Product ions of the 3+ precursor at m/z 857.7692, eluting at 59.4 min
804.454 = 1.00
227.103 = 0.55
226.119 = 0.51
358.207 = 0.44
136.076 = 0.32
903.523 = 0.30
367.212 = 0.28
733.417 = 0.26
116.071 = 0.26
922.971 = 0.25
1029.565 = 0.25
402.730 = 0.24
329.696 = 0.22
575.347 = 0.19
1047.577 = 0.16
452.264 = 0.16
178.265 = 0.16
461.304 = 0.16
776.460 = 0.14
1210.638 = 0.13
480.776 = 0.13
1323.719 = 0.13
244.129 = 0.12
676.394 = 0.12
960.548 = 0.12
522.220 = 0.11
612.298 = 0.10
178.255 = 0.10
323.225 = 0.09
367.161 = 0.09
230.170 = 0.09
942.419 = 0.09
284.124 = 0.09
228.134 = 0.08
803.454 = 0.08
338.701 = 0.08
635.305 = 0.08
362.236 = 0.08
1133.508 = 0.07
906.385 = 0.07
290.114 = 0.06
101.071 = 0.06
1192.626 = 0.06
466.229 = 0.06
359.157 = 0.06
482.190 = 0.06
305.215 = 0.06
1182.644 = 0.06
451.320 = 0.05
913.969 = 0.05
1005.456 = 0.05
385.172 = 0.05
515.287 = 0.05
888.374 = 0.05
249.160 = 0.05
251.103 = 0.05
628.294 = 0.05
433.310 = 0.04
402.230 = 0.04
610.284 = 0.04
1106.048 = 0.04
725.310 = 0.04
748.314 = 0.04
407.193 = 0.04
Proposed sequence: GVNTGAVGSYIYDK[TMTpro]DPEGTVQP
Match probability: 60%
Labelled peaks: [(227.103, "y2-NH3"), (226.119, "y2-H2O"), (136.076, "immonium Y"), (116.071, "y1"), (922.971, "b15²⁺"), (244.129, "y2"), (612.298, "y6-H2O"), (101.071, "immonium Q"), (305.215, "intact tag"), (913.969, "b15-H2O²⁺"), (1106.048, "b19-H2O²⁺")]

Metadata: The origin of the sample is Mus musculus. Experimental condition: material: heart. Proteolysis was carried out with trypsin. The instrument was Orbitrap Fusion Lumos, and the fragmentation method was HCD.